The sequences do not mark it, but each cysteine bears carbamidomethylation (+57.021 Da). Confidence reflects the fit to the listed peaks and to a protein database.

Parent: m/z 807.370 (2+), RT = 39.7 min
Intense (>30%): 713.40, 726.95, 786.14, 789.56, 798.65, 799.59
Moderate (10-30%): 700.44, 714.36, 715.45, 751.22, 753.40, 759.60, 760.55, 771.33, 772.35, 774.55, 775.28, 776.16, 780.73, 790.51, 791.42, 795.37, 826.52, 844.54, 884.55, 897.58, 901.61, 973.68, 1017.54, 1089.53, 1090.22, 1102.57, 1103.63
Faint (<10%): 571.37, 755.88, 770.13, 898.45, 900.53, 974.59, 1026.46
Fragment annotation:
571.37	b5-NH3
713.40	y6
714.36	y6 M+1
771.33	b7-NH3
772.35	b7-NH3 M+1
798.65	p-H2O++
826.52	y7
897.58	y8
898.45	y8 M+1
1026.46	y9
Likeliest peptide: QMQEAEAIYQSGMK, strong
Mods: none | Matched intensity: 32% | Observed mass: 1612.725 Da | Residues the ladder does not order: Q1-A5, Y9-K14

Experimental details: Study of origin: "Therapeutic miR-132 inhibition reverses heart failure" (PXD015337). Organism: Rattus norvegicus. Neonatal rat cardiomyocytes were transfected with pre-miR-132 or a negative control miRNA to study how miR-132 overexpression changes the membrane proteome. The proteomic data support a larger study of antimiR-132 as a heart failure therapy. Conditions of this sample: material: neonatal rat cardiomyocytes, membrane protein fraction. Protease for the digest: trypsin. The experiment used Orbitrap Fusion Lumos as its mass spectrometer. Fragment m/z values are accurate only to about 0.5.